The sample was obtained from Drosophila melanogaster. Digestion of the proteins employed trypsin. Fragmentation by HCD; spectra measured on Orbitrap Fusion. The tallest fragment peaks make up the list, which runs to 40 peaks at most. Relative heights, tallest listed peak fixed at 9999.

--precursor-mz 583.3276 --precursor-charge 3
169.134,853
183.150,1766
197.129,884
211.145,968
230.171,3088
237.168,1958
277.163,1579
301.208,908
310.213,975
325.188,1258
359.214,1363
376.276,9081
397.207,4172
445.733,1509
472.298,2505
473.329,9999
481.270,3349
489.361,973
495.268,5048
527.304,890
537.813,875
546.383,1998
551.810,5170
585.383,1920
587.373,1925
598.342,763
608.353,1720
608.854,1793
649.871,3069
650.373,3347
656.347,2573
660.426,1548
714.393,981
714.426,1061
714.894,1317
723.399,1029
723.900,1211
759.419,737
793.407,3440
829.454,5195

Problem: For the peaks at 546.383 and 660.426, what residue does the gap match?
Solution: It works out to 114.043, which fits asparagine (N) (residue mass 114.043).

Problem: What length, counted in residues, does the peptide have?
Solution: Its length is 11 residues.

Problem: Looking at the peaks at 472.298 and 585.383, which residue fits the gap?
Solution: The peaks are 113.085 apart, matching leucine or isoleucine (L/I) with residue mass 113.084.

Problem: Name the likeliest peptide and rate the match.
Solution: (tmt)-EIIEDMQNGIK(tmt), probability 99%

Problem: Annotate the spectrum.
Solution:
whole tag: 230.17
b1: 359.21
y1: 376.28
b2: 472.30
y2: 489.36
y3: 546.38
b3: 585.38
y4: 660.43
b4: 714.43
b5: 829.45

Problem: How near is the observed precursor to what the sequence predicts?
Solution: A theoretical m/z of 583.3270 puts the error at +1.0 ppm.

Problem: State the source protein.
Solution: LP03547p (Srlp, Q9VG69), residues 282 to 292.

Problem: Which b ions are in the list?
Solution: b1, b2, b3, b4 and b5.